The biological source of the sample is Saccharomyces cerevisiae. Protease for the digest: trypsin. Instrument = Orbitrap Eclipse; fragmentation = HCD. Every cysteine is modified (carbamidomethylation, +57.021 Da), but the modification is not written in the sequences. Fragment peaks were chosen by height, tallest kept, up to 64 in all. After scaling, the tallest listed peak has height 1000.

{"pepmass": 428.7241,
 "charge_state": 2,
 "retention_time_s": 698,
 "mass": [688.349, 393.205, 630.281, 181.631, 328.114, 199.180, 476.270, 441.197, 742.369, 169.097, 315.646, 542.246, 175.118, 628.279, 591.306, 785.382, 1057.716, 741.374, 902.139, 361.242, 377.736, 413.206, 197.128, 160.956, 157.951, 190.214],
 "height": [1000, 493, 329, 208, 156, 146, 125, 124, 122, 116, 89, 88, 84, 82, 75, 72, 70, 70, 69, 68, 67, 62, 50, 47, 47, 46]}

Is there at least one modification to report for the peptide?
Modifications to report: none.

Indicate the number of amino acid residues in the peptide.
It contains 8 residues.

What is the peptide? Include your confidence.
{"APPDDLTK": "99%"}

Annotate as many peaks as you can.
- b(2), 169.097
- internal PDD, 328.114
- y(3), 361.242
- y(7)²⁺, 393.205
- internal PDDL, 441.197
- y(4), 476.270
- internal PDDLT, 542.246
- y(6), 688.349

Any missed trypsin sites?
No missed cleavages.

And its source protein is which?
Histone-lysine N-methyltransferase, H3 lysine-36 specific (SET2, P46995), residues 681 to 688.